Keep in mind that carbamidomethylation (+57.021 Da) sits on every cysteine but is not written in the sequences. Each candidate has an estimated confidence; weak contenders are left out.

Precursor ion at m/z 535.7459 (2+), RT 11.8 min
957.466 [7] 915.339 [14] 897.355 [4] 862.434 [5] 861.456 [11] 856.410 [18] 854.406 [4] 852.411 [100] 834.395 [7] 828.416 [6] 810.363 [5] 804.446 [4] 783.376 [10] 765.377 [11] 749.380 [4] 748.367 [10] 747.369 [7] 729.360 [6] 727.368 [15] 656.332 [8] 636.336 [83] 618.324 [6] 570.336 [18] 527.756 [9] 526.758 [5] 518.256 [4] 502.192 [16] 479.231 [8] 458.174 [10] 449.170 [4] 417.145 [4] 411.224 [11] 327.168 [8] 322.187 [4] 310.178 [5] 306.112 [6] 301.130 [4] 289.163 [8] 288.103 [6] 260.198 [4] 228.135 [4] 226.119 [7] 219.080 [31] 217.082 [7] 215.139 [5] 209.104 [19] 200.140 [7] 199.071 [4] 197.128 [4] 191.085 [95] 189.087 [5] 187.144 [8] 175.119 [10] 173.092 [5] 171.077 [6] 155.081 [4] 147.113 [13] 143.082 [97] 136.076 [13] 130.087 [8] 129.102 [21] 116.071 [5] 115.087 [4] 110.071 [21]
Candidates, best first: {"SMSEPQTYK": "almost certain"}
Molecular formula: C45H71N11O17S
Monoisotopic mass: 1069.4750 Da
Mass error: +2.1 ppm
Explained intensity: 52%
Termini: one end was not made by the enzyme
Order taken from the database: S1-M2, P5-Q6
Peak labels: 852.411 (y7); 191.085 (a2); 636.336 (y5); 219.080 (b2); 129.102 (y1-H2O); 136.076 (imm. Y); 147.113 (y1); 411.224 (y3); 765.377 (y6); 327.168 (int. PQT); 130.087 (y1-NH3); 747.369 (y6-H2O); 226.119 (int. PQ); 834.395 (y7-H2O); 217.082 (int. SE); 288.103 (b3-H2O); 306.112 (b3); 618.324 (y5-H2O); 189.087 (int. SE-CO); 310.178 (y2); 199.071 (int. SE-H2O); 417.145 (b4-H2O)

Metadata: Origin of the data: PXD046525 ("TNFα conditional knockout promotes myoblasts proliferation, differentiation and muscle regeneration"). The sample was taken from Mus musculus. Recorded for this sample: material: primary myoblasts; genotype: floxed control (Tnf flox); time: 2 days differentiation; extract: cytoplasmic protein fraction. For digestion, trypsin was used. Fragmentation: HCD; instrument: Orbitrap Exploris 480.